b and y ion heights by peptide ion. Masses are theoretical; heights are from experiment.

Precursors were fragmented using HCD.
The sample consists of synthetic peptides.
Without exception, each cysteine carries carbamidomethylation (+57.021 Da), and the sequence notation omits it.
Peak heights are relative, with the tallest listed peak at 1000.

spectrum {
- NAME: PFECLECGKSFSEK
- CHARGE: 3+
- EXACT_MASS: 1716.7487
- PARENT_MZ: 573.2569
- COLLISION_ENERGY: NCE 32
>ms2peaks
    147.113,710 y1
    245.128,820 b2
    276.155,170 y2
    363.187,450 y3
    374.171,390 b3
    471.721,330 y8^2
    510.256,290 y4
    534.202,550 b4
    536.242,50 y9^2
    592.784,250 y10^2
    597.288,840 y5
    647.286,230 b5
    672.800,950 y11^2
    725.383,200 y6
    737.321,820 y12^2
    776.328,200 b6
    782.404,680 y7
    810.855,1000 y13^2
    936.359,60 b7
    942.435,830 y8
    1071.478,700 y9
    1184.562,400 y10
    1344.592,200 y11
}

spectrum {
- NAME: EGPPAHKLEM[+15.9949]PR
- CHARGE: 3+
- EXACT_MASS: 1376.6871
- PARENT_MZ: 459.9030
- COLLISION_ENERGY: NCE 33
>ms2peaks
    175.119,60 y1
    187.071,40 b2
    210.107,20 y3^2
    272.172,130 y2
    331.171,10 y5^2
    395.218,110 y6^2
    419.207,90 y3
    463.747,520 y7^2
    499.266,350 y8^2
    547.792,1000 y9^2
    596.319,220 y10^2
    624.830,70 y11^2
    661.334,300 y5
    789.429,220 y6
    926.488,20 y7
    997.525,20 y8
    1094.578,10 y9
}

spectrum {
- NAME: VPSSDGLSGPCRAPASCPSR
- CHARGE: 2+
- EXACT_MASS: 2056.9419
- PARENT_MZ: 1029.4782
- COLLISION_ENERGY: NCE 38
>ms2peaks
    175.119,140 y1
    197.128,20 b2
    359.204,90 y3
    486.219,20 b5
    519.234,30 y4
    606.266,50 y5
    629.793,20 y11^2
    656.325,10 b7
    658.303,80 y12^2
    677.304,20 y6
    774.356,220 y7
    786.872,1000 y15^2
    844.386,20 y16^2
    845.393,130 y8
    931.418,50 y18^2
    979.944,70 y19^2
}

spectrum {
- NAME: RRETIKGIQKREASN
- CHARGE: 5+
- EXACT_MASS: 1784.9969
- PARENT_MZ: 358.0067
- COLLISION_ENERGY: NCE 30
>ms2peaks
    133.061,364 y1
    157.108,125 b2^2
    220.093,34 y2
    221.630,295 b3^2
    262.164,23 b6^3
    272.154,636 b4^2
    281.172,193 b7^3
    313.210,45 b2
    318.866,148 b8^3
    328.696,398 b5^2
    361.552,45 b9^3
    392.743,1000 b6^2
    421.254,625 b7^2
    456.285,125 b11^3
    477.796,273 b8^2
    499.299,261 b12^3
    501.770,34 y9^2
    522.978,261 b13^3
    541.825,193 b9^2
    551.988,148 b14^3
    605.873,45 b10^2
    656.384,68 b5
    841.500,23 b7
}

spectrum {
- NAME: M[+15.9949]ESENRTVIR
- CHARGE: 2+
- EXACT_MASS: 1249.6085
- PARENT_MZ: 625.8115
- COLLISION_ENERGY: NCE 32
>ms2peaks
    175.119,830 y1
    277.085,110 b2
    288.203,80 y2
    379.735,550 y6^2
    387.271,50 y3
    432.679,40 b7^2
    444.257,30 y7^2
    487.773,1000 y8^2
    552.294,100 y9^2
    963.420,120 b8
    1076.504,230 b9
}